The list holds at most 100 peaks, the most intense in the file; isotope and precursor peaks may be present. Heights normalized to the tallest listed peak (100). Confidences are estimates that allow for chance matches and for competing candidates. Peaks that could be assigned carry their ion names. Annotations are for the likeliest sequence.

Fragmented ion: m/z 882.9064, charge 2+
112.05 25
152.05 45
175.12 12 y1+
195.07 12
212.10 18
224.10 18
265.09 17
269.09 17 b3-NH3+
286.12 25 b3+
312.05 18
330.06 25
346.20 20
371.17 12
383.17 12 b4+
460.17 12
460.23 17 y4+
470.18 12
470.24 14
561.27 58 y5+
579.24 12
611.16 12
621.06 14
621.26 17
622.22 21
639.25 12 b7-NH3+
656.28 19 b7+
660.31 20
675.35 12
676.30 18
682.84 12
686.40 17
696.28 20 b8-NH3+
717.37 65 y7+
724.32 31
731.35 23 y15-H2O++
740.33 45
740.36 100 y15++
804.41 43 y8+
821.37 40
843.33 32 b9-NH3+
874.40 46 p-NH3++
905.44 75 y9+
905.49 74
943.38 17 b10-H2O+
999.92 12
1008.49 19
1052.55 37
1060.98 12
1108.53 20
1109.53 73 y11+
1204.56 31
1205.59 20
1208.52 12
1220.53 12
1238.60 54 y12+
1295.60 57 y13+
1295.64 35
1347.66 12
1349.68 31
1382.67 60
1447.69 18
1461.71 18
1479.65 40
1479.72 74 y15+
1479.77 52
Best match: NGNPSGEGFTSGVTNNGR
How sure: very strong
PTMs: none; Elemental formula: C70H109N25O29; Calculated monoisotopic mass: 1763.7823 Da; Precursor mass error: +9.0 ppm; Share of listed intensity explained: 45%; Bond coverage: 11 of 17; Protein match: Outer membrane porin C (ompC, P06996); Location: 174-191; Taxon: Escherichia coli

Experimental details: Sample origin: Escherichia coli. Recorded for this sample: extract: phosphopeptide enrichment. Proteins were proteolysed with trypsin. Acquisition instrument: TripleTOF 5600.